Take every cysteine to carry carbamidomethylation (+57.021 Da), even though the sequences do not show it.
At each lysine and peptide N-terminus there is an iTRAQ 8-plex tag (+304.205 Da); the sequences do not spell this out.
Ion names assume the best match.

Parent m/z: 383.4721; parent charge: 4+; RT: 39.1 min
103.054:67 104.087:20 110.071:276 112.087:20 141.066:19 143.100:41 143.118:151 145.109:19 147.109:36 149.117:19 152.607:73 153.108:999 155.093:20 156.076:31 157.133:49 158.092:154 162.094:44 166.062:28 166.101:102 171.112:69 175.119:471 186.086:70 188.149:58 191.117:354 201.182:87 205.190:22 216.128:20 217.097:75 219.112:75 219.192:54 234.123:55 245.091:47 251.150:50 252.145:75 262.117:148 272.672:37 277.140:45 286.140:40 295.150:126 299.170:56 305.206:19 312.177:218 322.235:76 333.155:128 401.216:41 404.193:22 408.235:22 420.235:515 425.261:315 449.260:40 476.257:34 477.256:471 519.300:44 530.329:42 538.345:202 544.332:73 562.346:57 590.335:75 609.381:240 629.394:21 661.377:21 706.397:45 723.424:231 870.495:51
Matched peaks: 110.07 Imm-H; 112.09 Imm-R-NH3; 143.12 internal GL-CO; 158.09 y1-NH3; 171.11 internal GL; 175.12 y1; 186.09 internal NA; 191.12 internal AF-CO; 219.11 internal AF; 234.12 internal FN-CO; 251.15 internal IH; 262.12 internal FN; 295.15 y2-NH3; 299.17 internal NAL; 312.18 y2; 333.16 internal AFN; 404.19 internal AFNA; 408.24 y3-NH3; 420.24 b1; 425.26 y3; 449.26 a2; 477.26 b2; 519.30 y9-NH3++; 538.35 y4; 562.35 a3; 609.38 y5; 661.38 b4; 706.40 y6-NH3; 723.42 y6; 870.50 y7
Potential peptides:
#1 DGLAFNALIHR (almost certain, 99%)
Molecular formula: C62[13C]7H111N20[15N]O18
Precursor mass error: -1.8 ppm
Bonds covered: 9 of 10
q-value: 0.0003
Stretches of unproven order: L3-A4

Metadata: The peptides result from digestion with trypsin. Instrument for these spectra: Q Exactive.